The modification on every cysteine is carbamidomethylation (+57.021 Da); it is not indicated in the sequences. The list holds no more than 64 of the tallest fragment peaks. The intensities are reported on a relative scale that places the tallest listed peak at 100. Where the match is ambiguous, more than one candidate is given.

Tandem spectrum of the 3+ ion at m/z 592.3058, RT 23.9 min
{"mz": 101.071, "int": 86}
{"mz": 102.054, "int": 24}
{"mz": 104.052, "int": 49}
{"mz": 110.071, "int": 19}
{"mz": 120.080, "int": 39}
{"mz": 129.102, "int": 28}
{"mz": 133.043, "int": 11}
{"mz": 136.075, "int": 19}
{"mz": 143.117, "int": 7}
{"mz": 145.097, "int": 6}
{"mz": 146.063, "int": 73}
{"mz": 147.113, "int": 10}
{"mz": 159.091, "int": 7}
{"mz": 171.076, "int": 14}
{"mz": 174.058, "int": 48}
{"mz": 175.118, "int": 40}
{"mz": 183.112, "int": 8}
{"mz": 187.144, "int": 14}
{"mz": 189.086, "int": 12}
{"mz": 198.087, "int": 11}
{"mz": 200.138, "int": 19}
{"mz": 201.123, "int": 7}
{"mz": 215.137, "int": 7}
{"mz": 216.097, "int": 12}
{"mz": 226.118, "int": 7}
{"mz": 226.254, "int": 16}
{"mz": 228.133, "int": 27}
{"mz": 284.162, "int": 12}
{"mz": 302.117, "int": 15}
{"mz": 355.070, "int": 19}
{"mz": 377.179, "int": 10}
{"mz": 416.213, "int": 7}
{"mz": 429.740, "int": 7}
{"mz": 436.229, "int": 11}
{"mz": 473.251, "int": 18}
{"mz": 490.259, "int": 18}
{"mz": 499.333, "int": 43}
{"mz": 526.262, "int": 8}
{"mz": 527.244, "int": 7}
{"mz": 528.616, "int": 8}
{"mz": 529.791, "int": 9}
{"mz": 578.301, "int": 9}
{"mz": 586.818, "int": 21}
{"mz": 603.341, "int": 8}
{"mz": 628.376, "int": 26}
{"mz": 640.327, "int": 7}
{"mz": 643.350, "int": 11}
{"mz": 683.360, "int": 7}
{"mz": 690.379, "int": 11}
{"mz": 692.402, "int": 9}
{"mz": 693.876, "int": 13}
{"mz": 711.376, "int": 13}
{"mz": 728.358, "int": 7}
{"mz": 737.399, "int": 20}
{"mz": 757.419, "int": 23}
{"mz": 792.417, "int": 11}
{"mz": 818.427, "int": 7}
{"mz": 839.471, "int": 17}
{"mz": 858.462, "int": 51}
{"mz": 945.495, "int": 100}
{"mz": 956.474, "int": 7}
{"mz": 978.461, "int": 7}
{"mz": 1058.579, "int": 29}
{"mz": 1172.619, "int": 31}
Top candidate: [+42.0106]-MQSTLNLSTEEPVKR
Chance of being right: 0.99
Close rivals: none found
Mods: acetylation on the N-terminus
Calculated monoisotopic mass: 1773.8931 Da
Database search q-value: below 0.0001
Residues whose order the peaks leave open: P12-K14
Matched peaks: y1 at 175.118, y4 at 499.333, y5 at 628.376, y6 at 757.419, y7 at 858.462, y7++ at 429.740, y8 at 945.495, y8++ at 473.251, y9 at 1058.579, y9++ at 529.791, y10 at 1172.619, y10++ at 586.818, y11++ at 643.350, y12++ at 693.876, y13++ at 737.399, b1 at 174.058, b2 at 302.117, y10-NH3++ at 578.301, y14-H2O++ at 792.417, a1 at 146.063, internal-ST-H2O at 171.076, internal-LS-H2O at 183.112, internal-TL-CO at 187.144, internal-ST at 189.086, internal-QS-H2O at 198.087, internal-LN-CO at 200.138, internal-LS at 201.123, internal-TL at 215.137, internal-QS at 216.097, internal-LN at 228.133, internal-STLN at 416.213, imm. Q at 101.071, imm. E at 102.054, imm. M at 104.052
Likely co-fragmented peptide: KSPQELLCGASLISDR (3+, m/z 591.98): y3 at 377.179, y4 at 490.259, y5 at 603.341, y6 at 690.379, y9 at 978.461

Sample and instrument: Enzyme used for proteolysis: trypsin. Recorded on Orbitrap Exploris 480.